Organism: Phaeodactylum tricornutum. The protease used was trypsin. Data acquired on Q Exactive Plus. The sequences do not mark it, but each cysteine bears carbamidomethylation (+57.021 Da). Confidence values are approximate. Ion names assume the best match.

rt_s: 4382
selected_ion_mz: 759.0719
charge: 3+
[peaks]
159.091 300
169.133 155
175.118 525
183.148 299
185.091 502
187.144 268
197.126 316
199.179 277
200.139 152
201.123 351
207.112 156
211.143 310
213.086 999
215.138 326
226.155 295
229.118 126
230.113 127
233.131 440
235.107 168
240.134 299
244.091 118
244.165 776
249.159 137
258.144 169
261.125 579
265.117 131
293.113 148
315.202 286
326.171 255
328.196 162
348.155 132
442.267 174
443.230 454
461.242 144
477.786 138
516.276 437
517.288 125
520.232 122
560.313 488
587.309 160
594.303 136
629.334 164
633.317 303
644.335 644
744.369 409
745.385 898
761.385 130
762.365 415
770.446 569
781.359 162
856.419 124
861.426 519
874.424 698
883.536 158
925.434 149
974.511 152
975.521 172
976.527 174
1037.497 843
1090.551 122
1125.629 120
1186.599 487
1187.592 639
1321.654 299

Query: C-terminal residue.
K, lysine.

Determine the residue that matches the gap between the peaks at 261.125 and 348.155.
A residue mass of 87.032, that of serine (S), matches the observed gap of 87.030.

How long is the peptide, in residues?
24 residues long.

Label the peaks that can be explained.
183.148 = int(PL-CO), 197.126 = b2-CH4SO, 201.123 = int(LS), 211.143 = int(PL), 226.155 = y2-H2O, 230.113 = int(TGA), 233.131 = a2, 244.165 = y2, 261.125 = b2, 265.117 = int(YE-CO), 293.113 = int(YE), 315.202 = y3, 348.155 = b3, 443.230 = b4-H2O, 461.242 = b4, 516.276 = y6, 560.313 = b5, 587.309 = y7, 644.335 = y8, 744.369 = y17-H2O²⁺, 745.385 = y9, 770.446 = b7, 856.419 = y10-H2O, 874.424 = y10, 883.536 = b8, 1037.497 = y11, 1125.629 = b12, 1321.654 = y15

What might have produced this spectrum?
- M(+15.99)LSIVPLLAGGGLYETGAGGSAPK: secure, 99%

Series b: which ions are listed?
b2, b3, b4, b5, b7, b8 and b12.